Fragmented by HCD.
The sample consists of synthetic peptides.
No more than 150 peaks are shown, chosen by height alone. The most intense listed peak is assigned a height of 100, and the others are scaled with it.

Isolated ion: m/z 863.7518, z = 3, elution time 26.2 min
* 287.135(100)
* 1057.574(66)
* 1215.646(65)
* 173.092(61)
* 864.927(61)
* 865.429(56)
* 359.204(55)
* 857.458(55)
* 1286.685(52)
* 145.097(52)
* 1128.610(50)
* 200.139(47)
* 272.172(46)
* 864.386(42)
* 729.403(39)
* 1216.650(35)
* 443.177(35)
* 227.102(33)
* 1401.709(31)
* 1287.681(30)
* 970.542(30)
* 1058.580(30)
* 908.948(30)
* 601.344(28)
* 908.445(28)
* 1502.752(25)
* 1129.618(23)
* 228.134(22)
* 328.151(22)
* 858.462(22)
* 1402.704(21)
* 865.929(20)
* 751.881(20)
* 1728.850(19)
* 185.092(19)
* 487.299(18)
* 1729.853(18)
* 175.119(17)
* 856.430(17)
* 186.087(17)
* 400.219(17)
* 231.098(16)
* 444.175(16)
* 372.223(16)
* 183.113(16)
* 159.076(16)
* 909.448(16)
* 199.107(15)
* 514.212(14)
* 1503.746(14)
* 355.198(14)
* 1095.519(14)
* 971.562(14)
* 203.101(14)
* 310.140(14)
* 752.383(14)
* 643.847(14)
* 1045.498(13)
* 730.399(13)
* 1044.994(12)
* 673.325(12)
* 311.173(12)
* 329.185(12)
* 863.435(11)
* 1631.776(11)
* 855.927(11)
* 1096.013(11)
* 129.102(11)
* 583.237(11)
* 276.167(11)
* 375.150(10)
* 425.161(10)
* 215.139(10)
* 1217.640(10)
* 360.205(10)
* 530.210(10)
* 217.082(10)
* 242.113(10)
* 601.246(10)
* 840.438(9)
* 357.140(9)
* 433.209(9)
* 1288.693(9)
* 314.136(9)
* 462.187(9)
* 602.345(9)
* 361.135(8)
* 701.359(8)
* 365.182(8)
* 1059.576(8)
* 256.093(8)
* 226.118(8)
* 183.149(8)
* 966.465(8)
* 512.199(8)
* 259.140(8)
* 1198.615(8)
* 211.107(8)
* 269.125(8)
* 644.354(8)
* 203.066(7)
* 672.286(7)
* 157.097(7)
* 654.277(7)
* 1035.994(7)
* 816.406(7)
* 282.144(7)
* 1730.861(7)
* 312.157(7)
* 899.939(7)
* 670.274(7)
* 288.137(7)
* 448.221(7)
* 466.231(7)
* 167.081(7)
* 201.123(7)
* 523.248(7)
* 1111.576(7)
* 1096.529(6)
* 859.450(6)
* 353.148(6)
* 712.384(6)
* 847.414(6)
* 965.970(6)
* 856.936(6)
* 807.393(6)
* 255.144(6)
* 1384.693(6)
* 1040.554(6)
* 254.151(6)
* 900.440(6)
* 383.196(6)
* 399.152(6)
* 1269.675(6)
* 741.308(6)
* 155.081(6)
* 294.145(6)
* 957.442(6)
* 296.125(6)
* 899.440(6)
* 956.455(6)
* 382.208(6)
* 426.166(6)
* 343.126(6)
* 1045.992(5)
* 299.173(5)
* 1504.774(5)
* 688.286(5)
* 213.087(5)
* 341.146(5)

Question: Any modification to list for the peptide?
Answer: No, none.

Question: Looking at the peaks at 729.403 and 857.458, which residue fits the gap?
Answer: Gap: 128.055 | Match: glutamine (Q) | Residue mass: 128.059

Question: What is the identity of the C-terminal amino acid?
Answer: Residue: arginine (R).

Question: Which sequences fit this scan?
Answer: TANLTGTDSPETDASASLQQNKSPR
Confidence in the match: 0.99

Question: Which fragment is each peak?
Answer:
m/z 175.119: y1+
m/z 272.172: y2+
m/z 359.204: y3+
m/z 487.299: y4+
m/z 601.344: y5+
m/z 729.403: y6+
m/z 857.458: y7+
m/z 970.542: y8+
m/z 1057.574: y9+
m/z 1128.610: y10+
m/z 1215.646: y11+
m/z 1286.685: y12+
m/z 643.847: y12++
m/z 1401.709: y13+
m/z 701.359: y13++
m/z 1502.752: y14+
m/z 751.881: y14++
m/z 816.406: y15++
m/z 1728.850: y16+
m/z 908.445: y17++
m/z 1044.994: y20++
m/z 1095.519: y21++
m/z 173.092: b2+
m/z 287.135: b3+
m/z 400.219: b4+
m/z 255.144: y2-NH3+
m/z 840.438: y7-NH3+
m/z 1040.554: y9-NH3+
m/z 1111.576: y10-NH3+
m/z 1198.615: y11-NH3+
m/z 1384.693: y13-NH3+
m/z 807.393: y15-H2O++
m/z 855.927: y16-H2O++
m/z 899.440: y17-H2O++
m/z 899.939: y17-NH3++
m/z 957.442: y18-NH3++
m/z 1035.994: y20-H2O++
m/z 155.081: b2-H2O+
m/z 269.125: b3-H2O+
m/z 382.208: b4-H2O+
m/z 383.196: b4-NH3+
m/z 145.097: a2+
m/z 259.140: a3+
m/z 372.223: a4+
m/z 157.097: int. SP-CO
m/z 159.076: int. TG
m/z 167.081: int. SP-H2O
m/z 183.113: int. SL-H2O
m/z 185.092: int. SP
m/z 186.087: int. AN
m/z 199.107: int. PE-CO
m/z 200.139: int. NL-CO
m/z 201.123: int. SL
m/z 203.066: int. DS
m/z 203.101: int. ET-CO
m/z 213.087: int. ET-H2O
m/z 215.139: int. LT
m/z 217.082: int. TD
m/z 227.102: int. PE
m/z 228.134: int. NL
m/z 231.098: int. ET
m/z 296.125: int. SPE-H2O
m/z 299.173: int. ANL
m/z 310.140: int. PET-H2O
m/z 311.173: int. NLT-H2O
m/z 314.136: int. SPE
m/z 328.151: int. PET
m/z 329.185: int. NLT
m/z 361.135: int. GTDS
m/z 375.150: int. TGTD
m/z 443.177: int. PETD
m/z 514.212: int. PETDA
m/z 601.246: int. PETDAS
m/z 288.137: b3+ isotope
m/z 360.205: y3+ isotope
m/z 602.345: y5+ isotope
m/z 644.354: y12++ isotope
m/z 730.399: y6+ isotope
m/z 752.383: y14++ isotope
m/z 856.430: y16-H2O++ isotope
m/z 856.936: y16-H2O++ 2nd isotope
m/z 858.462: y7+ isotope
m/z 900.440: y17-NH3++ isotope
m/z 908.948: y17++ isotope
m/z 909.448: y17++ 2nd isotope
m/z 1045.498: y20++ isotope
m/z 1045.992: y20++ 2nd isotope
m/z 1058.580: y9+ isotope
m/z 1059.576: y9+ 2nd isotope
m/z 1096.013: y21++ isotope
m/z 1129.618: y10+ isotope
m/z 1216.650: y11+ isotope
m/z 1287.681: y12+ isotope
m/z 1288.693: y12+ 2nd isotope
m/z 1402.704: y13+ isotope
m/z 1503.746: y14+ isotope
m/z 1729.853: y16+ isotope
m/z 1730.861: y16+ 2nd isotope

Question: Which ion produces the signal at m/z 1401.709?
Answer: m/z 1401.709 represents y13+, namely the last 13 residues (DASASLQQNKSPR), charge 1+.

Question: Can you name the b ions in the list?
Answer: b2, b3 and b4.

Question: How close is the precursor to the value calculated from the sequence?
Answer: With a calculated m/z of 863.7511, the error comes to +0.8 ppm.